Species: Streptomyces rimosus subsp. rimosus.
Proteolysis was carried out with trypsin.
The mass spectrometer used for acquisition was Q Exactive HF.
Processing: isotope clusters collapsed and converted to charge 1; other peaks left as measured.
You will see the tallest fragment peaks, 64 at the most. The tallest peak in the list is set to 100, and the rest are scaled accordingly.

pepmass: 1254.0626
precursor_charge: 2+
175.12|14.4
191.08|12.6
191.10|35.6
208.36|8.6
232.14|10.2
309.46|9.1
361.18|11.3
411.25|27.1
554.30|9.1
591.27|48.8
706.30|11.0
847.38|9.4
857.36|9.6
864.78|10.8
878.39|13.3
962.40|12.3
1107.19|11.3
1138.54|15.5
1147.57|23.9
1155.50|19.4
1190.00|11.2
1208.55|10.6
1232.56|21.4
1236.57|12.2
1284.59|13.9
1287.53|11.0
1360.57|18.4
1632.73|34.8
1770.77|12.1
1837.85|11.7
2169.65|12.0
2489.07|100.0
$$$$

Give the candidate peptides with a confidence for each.
1. KAYC[+57.0215]SGAHSC[+57.0215]THGLVTADTEEGR, probability 90%

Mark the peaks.
175.12 is y1 +R | 232.14 is y2 +G | 361.18 is y3 +E | 591.27 is y5 +TE | 706.30 is y6 +D | 878.39 is y8 +TA | 1147.57 is y11 +GLV | 1284.59 is y12 +H | 1632.73 is y15 +SC[+57.0215]T | 1190.00 is y22++ | 962.40 is b9 | 1360.57 is b12 +C[+57.0215]TH | 857.36 is b8-H2O

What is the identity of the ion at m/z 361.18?
You are looking at y3 at m/z 361.18, which corresponds to the last 3 residues (EGR), charge 1+.

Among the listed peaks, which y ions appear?
y1, y2, y3, y5, y6, y8, y11, y12, y15 and y22.